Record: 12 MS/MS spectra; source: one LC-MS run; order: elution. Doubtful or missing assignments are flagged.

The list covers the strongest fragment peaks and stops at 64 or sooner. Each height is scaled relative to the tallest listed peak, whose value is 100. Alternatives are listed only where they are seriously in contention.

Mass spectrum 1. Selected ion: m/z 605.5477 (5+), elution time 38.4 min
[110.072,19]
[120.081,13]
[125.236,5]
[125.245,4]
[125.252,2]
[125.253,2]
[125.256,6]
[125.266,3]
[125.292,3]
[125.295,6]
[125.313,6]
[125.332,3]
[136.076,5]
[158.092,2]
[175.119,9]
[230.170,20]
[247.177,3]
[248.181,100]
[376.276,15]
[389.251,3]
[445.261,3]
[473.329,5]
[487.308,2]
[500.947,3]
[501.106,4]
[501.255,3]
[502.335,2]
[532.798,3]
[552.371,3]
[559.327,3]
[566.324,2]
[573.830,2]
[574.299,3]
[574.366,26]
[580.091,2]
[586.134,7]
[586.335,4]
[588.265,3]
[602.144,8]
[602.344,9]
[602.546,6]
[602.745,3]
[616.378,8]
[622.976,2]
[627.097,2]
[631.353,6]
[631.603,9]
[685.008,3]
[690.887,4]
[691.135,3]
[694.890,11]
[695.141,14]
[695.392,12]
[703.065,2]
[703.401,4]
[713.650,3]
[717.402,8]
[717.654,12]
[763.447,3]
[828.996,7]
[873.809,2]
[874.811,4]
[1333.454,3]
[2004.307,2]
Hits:
1. [TMT6plex]-VK[TMT6plex]ASGPGLSQAVSNRPNHFNILTR selected as M+2: low, 45%
2. [TMT6plex]-VK[TMT6plex]ASGPGLSQAVSN[Deamidated]RPNHFNILTR selected as M+1: very low, 5%
3. [TMT6plex]-VK[TMT6plex]ASGPGLSQAVSNRPN[Deamidated]HFNILTR selected as M+1: very low, 5%
The 1 Da shift has two readings: isotope or deamidation.
Interpreted peaks, taking the likeliest candidate: immonium H 110.07, immonium F 120.08, y(1)-NH3 158.09, y(1) 175.12, cleaved tag 230.17, y(3) 389.25, y(4) 502.34, y(5) 616.38, y(6) 763.45

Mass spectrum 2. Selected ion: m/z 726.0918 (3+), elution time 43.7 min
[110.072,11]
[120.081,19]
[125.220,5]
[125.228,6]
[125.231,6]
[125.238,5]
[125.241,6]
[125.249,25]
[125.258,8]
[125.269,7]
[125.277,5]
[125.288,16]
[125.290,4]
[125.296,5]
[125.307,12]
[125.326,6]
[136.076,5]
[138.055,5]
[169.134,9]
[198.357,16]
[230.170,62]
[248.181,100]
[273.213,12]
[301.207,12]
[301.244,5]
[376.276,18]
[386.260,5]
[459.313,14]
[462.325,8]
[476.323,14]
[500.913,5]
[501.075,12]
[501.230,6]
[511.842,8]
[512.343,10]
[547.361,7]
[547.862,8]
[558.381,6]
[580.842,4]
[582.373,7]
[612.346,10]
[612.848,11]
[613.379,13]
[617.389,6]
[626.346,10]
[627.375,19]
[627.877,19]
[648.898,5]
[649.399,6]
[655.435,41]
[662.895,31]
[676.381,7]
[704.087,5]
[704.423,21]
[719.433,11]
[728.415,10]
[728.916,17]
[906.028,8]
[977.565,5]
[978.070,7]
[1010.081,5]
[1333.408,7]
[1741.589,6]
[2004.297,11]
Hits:
1. [TMT6plex]-APK[TMT6plex]PVAAC[Carbamidomethyl]AMPVM[Oxidation]K[TMT6plex] selected as M+2: high, 98%
Interpreted peaks: cleaved tag 230.17, a(1) 273.21, b(1) 301.21, y(1) 376.28, y(2)-CH4SO 459.31, b(5)^2+ 476.32, b(6)^2+ 511.84, b(6)^2+ isotope 512.34, b(7)^2+ 547.36, b(7)^2+ isotope 547.86, y(3)-CH4SO 558.38, b(8)^2+ 627.38, b(8)^2+ isotope 627.88, y(4)-CH4SO 655.44, b(9)^2+ 662.90, precursor-CH4SO^3+ 704.09, precursor-CH4SO^3+ isotope 704.42, y(4) 719.43, b(10)^2+ 728.42, b(10)^2+ isotope 728.92

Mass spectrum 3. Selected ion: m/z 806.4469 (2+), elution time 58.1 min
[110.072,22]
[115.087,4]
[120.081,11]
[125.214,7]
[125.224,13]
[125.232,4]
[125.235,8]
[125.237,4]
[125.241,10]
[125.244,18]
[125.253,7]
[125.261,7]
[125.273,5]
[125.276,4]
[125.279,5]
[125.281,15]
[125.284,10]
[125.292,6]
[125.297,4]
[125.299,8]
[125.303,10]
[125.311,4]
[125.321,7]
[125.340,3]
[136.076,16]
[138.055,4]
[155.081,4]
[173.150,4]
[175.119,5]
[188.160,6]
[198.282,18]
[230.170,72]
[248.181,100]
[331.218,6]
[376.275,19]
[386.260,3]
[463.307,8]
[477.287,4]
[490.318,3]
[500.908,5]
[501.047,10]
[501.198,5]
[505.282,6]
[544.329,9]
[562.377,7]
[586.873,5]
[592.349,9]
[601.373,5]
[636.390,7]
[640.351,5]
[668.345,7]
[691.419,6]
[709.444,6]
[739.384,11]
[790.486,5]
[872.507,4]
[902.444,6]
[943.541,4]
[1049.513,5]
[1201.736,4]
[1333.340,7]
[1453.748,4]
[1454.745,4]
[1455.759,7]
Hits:
1. [TMT6plex]-TSSYAYFVSK[TMT6plex] selected as M+1: high, 99%
Interpreted peaks: immonium F 120.08, immonium Y 136.08, cleaved tag 230.17, b(1) 331.22, y(1) 376.28, y(2) 463.31, a(3) 477.29, b(3) 505.28, y(3) 562.38, a(4) 640.35, b(4) 668.35, y(4) 709.44, b(5) 739.38, y(5) 872.51, b(6) 902.44, y(6) 943.54, b(7) 1049.51

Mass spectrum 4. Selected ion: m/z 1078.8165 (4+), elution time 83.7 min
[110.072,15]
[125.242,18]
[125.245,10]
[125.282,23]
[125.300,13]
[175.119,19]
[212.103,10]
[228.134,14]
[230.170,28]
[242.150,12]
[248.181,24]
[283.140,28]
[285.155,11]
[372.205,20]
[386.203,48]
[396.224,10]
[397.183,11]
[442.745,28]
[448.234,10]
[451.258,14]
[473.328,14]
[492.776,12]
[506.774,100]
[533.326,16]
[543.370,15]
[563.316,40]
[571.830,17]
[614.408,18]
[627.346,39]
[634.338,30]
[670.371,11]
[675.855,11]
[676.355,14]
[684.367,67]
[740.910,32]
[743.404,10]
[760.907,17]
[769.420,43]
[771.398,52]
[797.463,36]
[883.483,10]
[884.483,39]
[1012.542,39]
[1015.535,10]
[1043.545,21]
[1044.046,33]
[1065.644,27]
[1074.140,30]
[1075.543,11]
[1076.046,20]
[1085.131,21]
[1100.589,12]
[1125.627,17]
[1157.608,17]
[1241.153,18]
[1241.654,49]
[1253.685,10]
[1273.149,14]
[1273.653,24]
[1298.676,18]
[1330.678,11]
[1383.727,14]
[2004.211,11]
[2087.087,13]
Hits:
1. [TMT6plex]-FQEHLQLQNLGIN[Deamidated]PANIGFSTLTM[Oxidation]ESDK[TMT6plex]FIC[Carbamidomethyl]IR selected as M+2: medium, 75%
2. [TMT6plex]-FQEHLQLQNLGINPAN[Deamidated]IGFSTLTM[Oxidation]ESDK[TMT6plex]FIC[Carbamidomethyl]IR selected as M+2: very low, 10%
3. [TMT6plex]-FQEHLQLQNLGINPANIGFSTLTM[Oxidation]ESDK[TMT6plex]FIC[Carbamidomethyl]IR selected as M+3: very low, 5%
The 1 Da shift has two readings: isotope or deamidation.
Interpreted peaks, taking the likeliest candidate: immonium H 110.07, y(1) 175.12, internal NL 228.13, cleaved tag 230.17, internal LQ 242.15, internal PAN 283.14, internal NLG 285.16, b(4)^2+ 386.20, internal PANI 396.22, b(5)^2+ 442.75, y(3) 448.23, b(6)^2+ 506.77, y(6)^2+ 533.33, b(7)^2+ 563.32, b(8)^2+ 627.35, b(3) 634.34, b(9)-NH3^2+ 675.86, b(9)-NH3^2+ isotope 676.36, b(9)^2+ 684.37, b(10)^2+ 740.91, a(4) 743.40, b(11)-NH3^2+ 760.91, b(11)^2+ 769.42, b(4) 771.40, b(13)^2+ 883.48, b(5) 884.48, b(6) 1012.54, b(16)-H2O^2+ 1015.54, y(16)-CH4SO^2+ 1043.55, y(16)-CH4SO^2+ isotope 1044.05, y(6) 1065.64, y(16)^2+ 1075.54, y(16)^2+ isotope 1076.05, b(18)-H2O^2+ 1100.59, b(7) 1125.63, y(20)-CH4SO^2+ 1241.15, y(20)-CH4SO^2+ isotope 1241.65, b(8) 1253.69, y(20)^2+ 1273.15, y(20)^2+ isotope 1273.65, y(21)-CH4SO^2+ 1298.68, y(21)^2+ 1330.68

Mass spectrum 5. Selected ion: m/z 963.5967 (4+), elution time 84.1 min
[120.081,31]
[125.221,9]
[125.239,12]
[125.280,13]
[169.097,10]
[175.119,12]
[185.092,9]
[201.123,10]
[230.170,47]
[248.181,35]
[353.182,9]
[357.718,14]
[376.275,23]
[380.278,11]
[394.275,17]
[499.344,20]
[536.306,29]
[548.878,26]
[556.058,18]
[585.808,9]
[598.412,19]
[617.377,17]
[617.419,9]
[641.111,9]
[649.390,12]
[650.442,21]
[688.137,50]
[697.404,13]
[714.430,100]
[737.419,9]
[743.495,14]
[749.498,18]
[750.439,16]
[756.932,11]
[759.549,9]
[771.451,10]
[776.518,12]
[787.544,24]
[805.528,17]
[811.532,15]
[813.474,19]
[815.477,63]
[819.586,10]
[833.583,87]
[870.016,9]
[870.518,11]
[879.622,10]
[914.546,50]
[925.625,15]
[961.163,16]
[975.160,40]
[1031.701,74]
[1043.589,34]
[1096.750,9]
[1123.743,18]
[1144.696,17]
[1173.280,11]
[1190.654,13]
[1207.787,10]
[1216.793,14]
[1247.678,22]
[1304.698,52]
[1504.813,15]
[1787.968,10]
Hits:
1. [TMT6plex]-TK[TMT6plex]VPLVVLK[TMT6plex]PSVLPSVSLGGFEVTPPVVFR selected as M+2: high, 99%
Interpreted peaks: immonium F 120.08, y(1) 175.12, internal PS 185.09, internal SL 201.12, cleaved tag 230.17, y(6)^2+ 357.72, b(3)^2+ 394.28, b(5)^2+ 499.34, b(6)^2+ 548.88, b(9)^3+ 556.06, b(7)^2+ 598.41, y(5) 617.38, b(11)^3+ 617.42, b(12)^3+ 650.44, b(13)^3+ 688.14, y(6)-NH3 697.40, y(6) 714.43, b(15)^3+ 749.50, a(3) 759.55, b(3) 787.54, b(17)^3+ 811.53, y(7) 815.48, b(9)^2+ 833.58, internal PLVVLK[TMT6plex] 879.62, y(8) 914.55, b(11)^2+ 925.63, b(12)^2+ 975.16, b(13)^2+ 1031.70, y(9) 1043.59, b(6) 1096.75, b(15)^2+ 1123.74, b(16)^2+ 1173.28, y(10) 1190.65, b(17)-H2O^2+ 1207.79, b(17)^2+ 1216.79, y(11) 1247.68, y(12) 1304.70, y(14) 1504.81, y(17) 1787.97

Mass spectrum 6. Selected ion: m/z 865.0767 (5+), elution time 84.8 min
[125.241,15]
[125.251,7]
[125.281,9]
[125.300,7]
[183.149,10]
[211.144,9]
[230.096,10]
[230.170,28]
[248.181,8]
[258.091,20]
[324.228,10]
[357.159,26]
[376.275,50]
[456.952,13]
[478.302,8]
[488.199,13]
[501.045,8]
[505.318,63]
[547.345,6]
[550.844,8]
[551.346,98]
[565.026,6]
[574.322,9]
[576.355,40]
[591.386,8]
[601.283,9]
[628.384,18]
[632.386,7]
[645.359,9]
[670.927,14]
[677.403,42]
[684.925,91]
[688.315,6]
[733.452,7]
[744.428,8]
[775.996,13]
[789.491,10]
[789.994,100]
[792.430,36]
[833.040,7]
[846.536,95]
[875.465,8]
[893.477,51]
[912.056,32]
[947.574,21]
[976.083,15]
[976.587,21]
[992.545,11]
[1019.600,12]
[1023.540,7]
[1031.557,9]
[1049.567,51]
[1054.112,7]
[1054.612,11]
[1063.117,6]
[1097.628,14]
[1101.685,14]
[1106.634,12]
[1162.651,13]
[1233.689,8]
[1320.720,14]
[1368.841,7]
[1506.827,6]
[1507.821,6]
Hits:
1. [TMT6plex]-MNVAVK[TMT6plex]PGLPILMAGSSSPC[Carbamidomethyl]VMLSVSAIGVTDTAEK[TMT6plex] selected as M+3: high, 99%
Interpreted peaks: internal LP-CO 183.15, internal LP 211.14, internal PC[Carbamidomethyl]-CO 230.10, cleaved tag 230.17, internal PC[Carbamidomethyl] 258.09, internal LPI 324.23, internal PC[Carbamidomethyl]V 357.16, y(1) 376.28, internal PGLPI 478.30, internal PC[Carbamidomethyl]VM 488.20, y(2) 505.32, b(6)^2+ 551.35, b(3) 574.32, y(3) 576.36, internal PGLPIL 591.39, internal PC[Carbamidomethyl]VML 601.28, b(8)^2+ 628.38, b(4) 645.36, y(4) 677.40, b(9)^2+ 684.93, internal PC[Carbamidomethyl]VMLS 688.32, b(10)^2+ 733.45, b(5) 744.43, b(11)^2+ 789.99, y(5) 792.43, b(12)^2+ 846.54, y(6)-H2O 875.47, y(6) 893.48, b(13)^2+ 912.06, b(14)^2+ 947.57, b(15)^2+ 976.08, b(15)^2+ isotope 976.59, y(7) 992.55, b(16)^2+ 1019.60, y(8)-H2O 1031.56, y(8) 1049.57, b(17)-H2O^2+ 1054.11, b(17)-NH3^2+ 1054.61, b(17)^2+ 1063.12, b(18)-H2O^2+ 1097.63, b(6) 1101.69, b(18)^2+ 1106.63, y(9) 1162.65, y(10) 1233.69, y(11) 1320.72, b(9) 1368.84, y(13) 1506.83, y(13) isotope 1507.82

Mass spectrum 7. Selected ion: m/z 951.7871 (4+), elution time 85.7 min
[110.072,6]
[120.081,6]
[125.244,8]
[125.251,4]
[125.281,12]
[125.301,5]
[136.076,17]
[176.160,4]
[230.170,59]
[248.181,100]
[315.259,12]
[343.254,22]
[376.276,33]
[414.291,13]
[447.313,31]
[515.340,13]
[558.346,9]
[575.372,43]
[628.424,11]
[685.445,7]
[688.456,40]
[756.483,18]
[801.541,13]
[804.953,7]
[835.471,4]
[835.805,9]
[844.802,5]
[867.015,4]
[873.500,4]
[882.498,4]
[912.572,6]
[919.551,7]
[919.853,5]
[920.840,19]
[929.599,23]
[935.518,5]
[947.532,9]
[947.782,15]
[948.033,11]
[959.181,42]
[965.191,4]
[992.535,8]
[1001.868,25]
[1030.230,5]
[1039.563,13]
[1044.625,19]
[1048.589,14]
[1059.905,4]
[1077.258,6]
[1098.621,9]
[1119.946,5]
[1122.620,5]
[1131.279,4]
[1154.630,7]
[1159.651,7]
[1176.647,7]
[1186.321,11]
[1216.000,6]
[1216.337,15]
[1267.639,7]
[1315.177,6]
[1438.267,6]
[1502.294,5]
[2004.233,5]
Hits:
1. [TMT6plex]-ARLATLGAYEQYLRPYIGTYLDDQIIQAK[TMT6plex] selected as M+2: fairly high, 90%
Interpreted peaks: immonium Y 136.08, cleaved tag 230.17, y(1) 376.28, y(2) 447.31, y(3)-NH3 558.35, y(3) 575.37, y(4) 688.46, y(5) 801.54, y(6) 929.60, y(14)^2+ 935.52, y(7) 1044.63, b(16)^2+ 1048.59, y(8) 1159.65

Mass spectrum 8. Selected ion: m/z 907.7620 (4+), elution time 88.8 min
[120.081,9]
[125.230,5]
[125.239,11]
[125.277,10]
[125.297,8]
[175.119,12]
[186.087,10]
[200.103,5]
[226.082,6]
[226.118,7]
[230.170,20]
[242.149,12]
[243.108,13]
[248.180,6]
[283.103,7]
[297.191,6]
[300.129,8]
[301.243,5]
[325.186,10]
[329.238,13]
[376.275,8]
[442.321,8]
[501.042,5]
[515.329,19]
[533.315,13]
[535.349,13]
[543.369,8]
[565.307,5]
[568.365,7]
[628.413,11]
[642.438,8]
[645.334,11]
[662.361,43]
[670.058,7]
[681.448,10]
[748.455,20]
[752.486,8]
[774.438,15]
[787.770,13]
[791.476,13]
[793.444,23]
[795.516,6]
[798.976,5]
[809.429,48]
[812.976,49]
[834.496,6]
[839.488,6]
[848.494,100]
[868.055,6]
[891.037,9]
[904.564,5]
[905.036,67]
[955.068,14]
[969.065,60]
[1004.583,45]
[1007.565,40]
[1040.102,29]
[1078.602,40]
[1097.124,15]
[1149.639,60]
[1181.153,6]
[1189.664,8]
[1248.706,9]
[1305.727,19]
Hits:
1. [TMT6plex]-VLTVTAVRPSLEEALQAANQGVAAVVFPGAVYR selected as M+2: high, 98%
Interpreted peaks: immonium F 120.08, y(1) 175.12, internal AN 186.09, internal QA 200.10, internal PGA 226.12, cleaved tag 230.17, internal LQ 242.15, internal NQ 243.11, internal NQG 300.13, a(1) 301.24, internal PGAV 325.19, b(1) 329.24, b(2) 442.32, b(8)^2+ 535.35, b(3) 543.37, y(5) 565.31, b(4) 642.44, y(6)-NH3 645.33, y(6) 662.36, b(12)^2+ 748.46, y(7) 809.43, b(13)^2+ 812.98, b(14)-H2O^2+ 839.49, b(14)^2+ 848.49, b(15)^2+ 905.04, b(16)^2+ 969.07, b(17)^2+ 1004.58, y(9) 1007.57, b(18)^2+ 1040.10, y(10) 1078.60, b(19)^2+ 1097.12, y(11) 1149.64, b(21)-NH3^2+ 1181.15, b(21)^2+ 1189.66, y(12) 1248.71, y(13) 1305.73

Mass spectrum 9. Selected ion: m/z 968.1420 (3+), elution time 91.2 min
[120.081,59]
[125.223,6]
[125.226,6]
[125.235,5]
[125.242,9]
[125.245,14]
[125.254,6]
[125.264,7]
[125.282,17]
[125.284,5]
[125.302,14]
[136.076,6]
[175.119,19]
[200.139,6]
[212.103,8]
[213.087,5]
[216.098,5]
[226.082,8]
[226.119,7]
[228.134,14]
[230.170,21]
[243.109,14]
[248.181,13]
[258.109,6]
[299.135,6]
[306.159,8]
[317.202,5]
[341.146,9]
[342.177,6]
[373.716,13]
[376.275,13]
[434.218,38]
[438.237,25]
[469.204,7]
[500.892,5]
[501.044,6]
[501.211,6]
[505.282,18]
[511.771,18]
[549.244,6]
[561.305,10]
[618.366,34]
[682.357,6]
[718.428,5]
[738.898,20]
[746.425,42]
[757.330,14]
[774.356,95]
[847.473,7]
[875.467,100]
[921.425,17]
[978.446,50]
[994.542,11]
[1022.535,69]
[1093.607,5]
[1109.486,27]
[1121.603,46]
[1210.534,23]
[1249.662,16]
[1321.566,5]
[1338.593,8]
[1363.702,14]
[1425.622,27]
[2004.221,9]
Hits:
1. [TMT6plex]-SSTLQEFVQNLSQTMGFPQDQMR selected as M+1: high, 99%
Interpreted peaks: immonium F 120.08, y(1) 175.12, internal VQ-CO 200.14, internal SQ 216.10, internal PQ 226.12, internal VQ 228.13, cleaved tag 230.17, internal QN 243.11, internal QE 258.11, y(2) 306.16, b(1) 317.20, internal PQD 341.15, internal VQN 342.18, y(3) 434.22, internal PQDQ 469.20, b(3) 505.28, y(4) 549.24, b(4) 618.37, a(5) 718.43, b(5) 746.43, y(6)-NH3 757.33, y(6) 774.36, a(6) 847.47, b(6) 875.47, y(7) 921.43, y(8) 978.45, a(7) 994.54, b(7) 1022.54, a(8) 1093.61, y(9) 1109.49, b(8) 1121.60, y(10) 1210.53, b(9) 1249.66, y(11)-NH3 1321.57, y(11) 1338.59, b(10) 1363.70, y(12) 1425.62

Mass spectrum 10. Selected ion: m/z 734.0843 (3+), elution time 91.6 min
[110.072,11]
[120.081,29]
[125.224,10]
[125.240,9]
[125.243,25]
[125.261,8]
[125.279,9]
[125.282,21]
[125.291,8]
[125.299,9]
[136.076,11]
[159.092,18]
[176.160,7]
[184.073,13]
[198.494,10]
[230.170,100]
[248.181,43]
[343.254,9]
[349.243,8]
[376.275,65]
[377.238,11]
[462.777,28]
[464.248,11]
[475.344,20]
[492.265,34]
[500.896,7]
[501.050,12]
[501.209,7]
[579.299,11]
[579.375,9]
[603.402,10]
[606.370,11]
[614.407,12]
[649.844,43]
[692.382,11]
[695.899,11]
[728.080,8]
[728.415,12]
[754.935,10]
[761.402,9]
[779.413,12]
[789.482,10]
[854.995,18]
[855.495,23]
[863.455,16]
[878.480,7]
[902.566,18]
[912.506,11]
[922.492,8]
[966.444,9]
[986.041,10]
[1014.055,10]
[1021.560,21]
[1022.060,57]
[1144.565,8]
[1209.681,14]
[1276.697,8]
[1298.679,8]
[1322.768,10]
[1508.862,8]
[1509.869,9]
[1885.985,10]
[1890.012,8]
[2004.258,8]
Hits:
1. [TMT6plex]-FDSISVLGLDLWQVK[TMT6plex] and a sodium ion in place of a proton (+21.982 Da), position not fixed by the fragments: fairly high, 90%
Interpreted peaks: immonium F 120.08, immonium W 159.09, cleaved tag 230.17, a(1) 349.24, y(1) 376.28, b(1) 377.24, y(2) 475.34, b(2) 492.27, b(3) 579.30, y(3) 603.40, b(4) 692.38, precursor-H2O^3+ 728.08, precursor-NH3^3+ 728.42, y(11)^2+ 754.94, b(5)-H2O 761.40, b(5) 779.41, y(4) 789.48, y(13)^2+ 855.00, y(13)^2+ isotope 855.50, b(6) 878.48, y(5) 902.57, y(14)^2+ 912.51, y(6)-H2O 1021.56, y(8) 1209.68, b(10) 1298.68, y(9) 1322.77, y(11) 1508.86, y(11) isotope 1509.87

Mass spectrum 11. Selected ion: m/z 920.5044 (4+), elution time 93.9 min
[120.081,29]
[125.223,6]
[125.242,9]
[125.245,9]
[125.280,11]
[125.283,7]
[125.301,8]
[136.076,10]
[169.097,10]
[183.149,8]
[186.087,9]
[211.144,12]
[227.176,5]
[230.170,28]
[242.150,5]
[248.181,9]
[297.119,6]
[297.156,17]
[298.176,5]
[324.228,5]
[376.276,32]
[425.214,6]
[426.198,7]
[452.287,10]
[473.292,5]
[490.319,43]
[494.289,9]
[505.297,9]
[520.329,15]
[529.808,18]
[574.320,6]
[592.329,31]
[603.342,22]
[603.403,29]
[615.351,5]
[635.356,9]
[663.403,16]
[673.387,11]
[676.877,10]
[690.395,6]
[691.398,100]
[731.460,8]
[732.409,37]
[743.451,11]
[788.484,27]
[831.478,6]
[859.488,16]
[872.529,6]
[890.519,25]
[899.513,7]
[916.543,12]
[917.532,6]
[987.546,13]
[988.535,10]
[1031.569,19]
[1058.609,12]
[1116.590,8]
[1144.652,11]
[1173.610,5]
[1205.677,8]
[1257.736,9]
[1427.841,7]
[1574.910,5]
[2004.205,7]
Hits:
1. [TMT6plex]-FQSVPAQQ[Deamidated]GQTSPLLQYFGILLDQGQLNK[TMT6plex] selected as M+1: medium, 70%
2. [TMT6plex]-FQSVPAQ[Deamidated]QGQTSPLLQYFGILLDQGQLNK[TMT6plex] selected as M+1: very low, 20%
Interpreted peaks, taking the likeliest candidate: immonium F 120.08, immonium Y 136.08, internal PA 169.10, internal PL-CO 183.15, internal GQ 186.09, internal PL 211.14, internal LL 227.18, cleaved tag 230.17, internal LQ 242.15, internal PAQ 297.16, internal SPL 298.18, internal PLL 324.23, y(1) 376.28, internal PAQQ[Deamidated] 426.20, internal PLLQ 452.29, y(2)-NH3 473.29, y(2) 490.32, b(2) 505.30, b(3)-H2O 574.32, b(3) 592.33, y(3) 603.40, internal PLLQY 615.35, a(4) 663.40, b(4)-H2O 673.39, b(4) 691.40, y(4) 731.46, y(5) 788.48, b(6) 859.49, y(6)-NH3 899.51, y(6) 916.54, b(7) 987.55, y(7) 1031.57, b(8) 1116.59, y(8) 1144.65, b(9) 1173.61, y(9) 1257.74, y(11) 1427.84, y(12) 1574.91

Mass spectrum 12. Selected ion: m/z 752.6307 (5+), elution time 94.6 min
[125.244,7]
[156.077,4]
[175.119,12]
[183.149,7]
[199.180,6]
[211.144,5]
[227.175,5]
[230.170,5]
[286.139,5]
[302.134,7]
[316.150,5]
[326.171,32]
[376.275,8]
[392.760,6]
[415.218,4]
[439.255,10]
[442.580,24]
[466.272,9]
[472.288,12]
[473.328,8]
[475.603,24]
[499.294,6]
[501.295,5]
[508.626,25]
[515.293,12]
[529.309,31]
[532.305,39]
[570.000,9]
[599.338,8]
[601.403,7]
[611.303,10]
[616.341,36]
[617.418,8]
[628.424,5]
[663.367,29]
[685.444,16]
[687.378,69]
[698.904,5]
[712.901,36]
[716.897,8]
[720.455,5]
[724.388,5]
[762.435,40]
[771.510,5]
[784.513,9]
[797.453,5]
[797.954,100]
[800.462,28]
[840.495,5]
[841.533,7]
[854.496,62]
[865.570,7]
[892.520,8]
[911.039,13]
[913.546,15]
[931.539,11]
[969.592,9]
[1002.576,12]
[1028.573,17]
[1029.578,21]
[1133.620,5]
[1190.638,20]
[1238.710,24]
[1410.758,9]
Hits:
1. [TMT6plex]-GGGLAHVAHPAQVVALILSDVIGDPLDLIASGPTVR selected as M+1: high, 98%
Interpreted peaks: y(1) 175.12, internal PL-CO 183.15, internal LI-CO 199.18, internal PL 211.14, internal LI 227.18, cleaved tag 230.17, internal IGD 286.14, internal SDV 302.13, internal LSD 316.15, internal DPL 326.17, internal LSDV 415.22, internal PLDL 439.26, b(12)^3+ 442.58, y(4) 472.29, b(13)^3+ 475.60, b(14)^3+ 508.63, b(9)^2+ 515.29, y(5) 529.31, b(15)^3+ 532.31, b(16)^3+ 570.00, b(11)^2+ 599.34, y(6) 616.34, b(12)^2+ 663.37, y(7) 687.38, b(13)^2+ 712.90, b(14)^2+ 762.44, b(15)^2+ 797.95, y(8) 800.46, b(16)^2+ 854.50, b(8) 892.52, b(17)^2+ 911.04, y(9) 913.55, b(19)-NH3^2+ 1002.58, y(10) 1028.57, b(9) 1029.58, y(12) 1238.71, y(14) 1410.76

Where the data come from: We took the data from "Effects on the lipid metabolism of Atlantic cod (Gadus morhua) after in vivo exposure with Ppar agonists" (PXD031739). Biological source: Gadus morhua. The sample: material: liver. Digestion was done with trypsin. Spectra were acquired by HCD fragmentation; the instrument was Q Exactive.